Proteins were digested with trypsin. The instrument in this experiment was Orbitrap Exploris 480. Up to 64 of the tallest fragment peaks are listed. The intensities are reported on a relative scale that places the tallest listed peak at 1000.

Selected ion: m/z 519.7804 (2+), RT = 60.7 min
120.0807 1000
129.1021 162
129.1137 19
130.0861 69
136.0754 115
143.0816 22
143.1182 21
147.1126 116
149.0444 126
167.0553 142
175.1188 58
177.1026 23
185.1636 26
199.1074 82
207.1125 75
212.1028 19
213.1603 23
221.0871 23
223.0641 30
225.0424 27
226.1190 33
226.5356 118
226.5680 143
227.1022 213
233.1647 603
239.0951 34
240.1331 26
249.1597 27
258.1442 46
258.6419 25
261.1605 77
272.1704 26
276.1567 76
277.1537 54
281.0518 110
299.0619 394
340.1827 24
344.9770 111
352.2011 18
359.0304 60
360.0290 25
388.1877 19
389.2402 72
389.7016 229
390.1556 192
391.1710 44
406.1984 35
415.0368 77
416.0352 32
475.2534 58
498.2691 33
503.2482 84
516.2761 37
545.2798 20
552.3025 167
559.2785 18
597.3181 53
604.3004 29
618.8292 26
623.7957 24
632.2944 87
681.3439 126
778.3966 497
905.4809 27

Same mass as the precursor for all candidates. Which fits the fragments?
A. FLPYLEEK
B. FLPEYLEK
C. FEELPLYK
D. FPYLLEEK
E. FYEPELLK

FLPEYLEK, labeled B. Totals of matched b and y ions: 6 for A, 8 for B, 1 for C, 2 for D and 1 for E.

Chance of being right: 0.99
Explained peaks:
120.08,Imm-F
129.10,y1-H2O
130.09,y1-NH3
136.08,Imm-Y
147.11,y1
199.11,int. PE-CO
227.10,int. PE
233.16,a2
249.16,int. YL-CO
258.14,y2-H2O
261.16,b2
276.16,y2
277.15,int. YL
388.19,int. EYL-H2O
389.24,y3
389.70,y6++
406.20,int. EYL
503.25,int. LPEY
552.30,y4
632.29,int. PEYLE
681.34,y5
778.40,y6